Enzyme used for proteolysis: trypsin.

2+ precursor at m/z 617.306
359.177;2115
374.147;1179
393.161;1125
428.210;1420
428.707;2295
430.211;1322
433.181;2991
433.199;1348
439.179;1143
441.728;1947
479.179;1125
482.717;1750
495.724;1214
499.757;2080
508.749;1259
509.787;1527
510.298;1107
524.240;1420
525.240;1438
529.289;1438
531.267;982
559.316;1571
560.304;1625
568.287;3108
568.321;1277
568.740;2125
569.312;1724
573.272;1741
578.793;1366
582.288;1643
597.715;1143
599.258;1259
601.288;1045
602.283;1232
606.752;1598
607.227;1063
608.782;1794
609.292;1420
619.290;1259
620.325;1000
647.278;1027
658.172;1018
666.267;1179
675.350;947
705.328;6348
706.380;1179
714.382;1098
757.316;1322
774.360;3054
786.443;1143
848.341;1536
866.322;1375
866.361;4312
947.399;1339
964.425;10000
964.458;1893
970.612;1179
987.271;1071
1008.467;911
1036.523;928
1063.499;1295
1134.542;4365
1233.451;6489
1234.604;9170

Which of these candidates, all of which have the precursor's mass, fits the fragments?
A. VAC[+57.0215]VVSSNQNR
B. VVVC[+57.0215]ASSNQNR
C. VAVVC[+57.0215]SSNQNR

Candidate C.

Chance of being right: 0.99
Fragment matches:
359.177 internal VVC[+57.0215]
430.211 internal AVVC[+57.0215]
433.181 y7²⁺
482.717 y8²⁺
529.289 b5
531.267 y4
608.782 prec-NH3²⁺
705.328 y6
848.341 y7-NH3
947.399 y8-NH3
964.425 y8
1063.499 y9
1134.542 y10